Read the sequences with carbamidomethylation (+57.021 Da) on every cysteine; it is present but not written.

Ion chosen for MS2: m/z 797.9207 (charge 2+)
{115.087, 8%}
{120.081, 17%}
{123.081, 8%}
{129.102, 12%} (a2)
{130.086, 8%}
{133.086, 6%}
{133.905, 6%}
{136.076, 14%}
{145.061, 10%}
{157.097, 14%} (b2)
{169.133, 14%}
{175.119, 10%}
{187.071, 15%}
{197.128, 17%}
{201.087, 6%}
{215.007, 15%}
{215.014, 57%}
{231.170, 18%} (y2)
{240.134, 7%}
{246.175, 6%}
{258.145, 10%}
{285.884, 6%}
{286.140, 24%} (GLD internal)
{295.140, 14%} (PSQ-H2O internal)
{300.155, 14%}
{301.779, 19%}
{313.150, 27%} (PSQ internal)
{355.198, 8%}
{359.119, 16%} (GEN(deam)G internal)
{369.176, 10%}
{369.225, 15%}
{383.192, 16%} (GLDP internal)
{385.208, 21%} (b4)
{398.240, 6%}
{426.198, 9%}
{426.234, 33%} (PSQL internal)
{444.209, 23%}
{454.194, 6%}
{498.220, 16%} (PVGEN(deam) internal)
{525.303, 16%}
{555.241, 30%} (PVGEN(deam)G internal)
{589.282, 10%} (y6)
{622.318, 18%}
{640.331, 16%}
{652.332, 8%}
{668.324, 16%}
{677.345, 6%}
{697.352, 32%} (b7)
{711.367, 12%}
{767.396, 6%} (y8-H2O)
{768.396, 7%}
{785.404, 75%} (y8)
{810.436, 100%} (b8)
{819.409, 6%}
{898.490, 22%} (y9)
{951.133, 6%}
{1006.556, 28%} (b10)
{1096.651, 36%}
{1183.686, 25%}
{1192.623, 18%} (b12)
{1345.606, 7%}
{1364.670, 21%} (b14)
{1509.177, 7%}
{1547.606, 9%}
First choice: VGLDPSQLPVGEN(deam)GIV
Certainty: 85%
Not ruled out: something unlisted, probability 15%
Modifications: deamidation on N13 | Molecular formula: C70H115N17O25 | Calculated mass: 1593.8250 Da | Precursor error: +1.2 ppm | Explained intensity: 50% | From protein: Methylthioribulose-1-phosphate dehydratase (APIP, Q96GX9) | Species: Homo sapiens | Precursor neutral mass: 1593.827 Da

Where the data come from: Organism: Homo sapiens. Digestion was done with trypsin. MS instrument: Q Exactive HF. Fragments with a clear isotope pattern were recalculated as singly charged ions.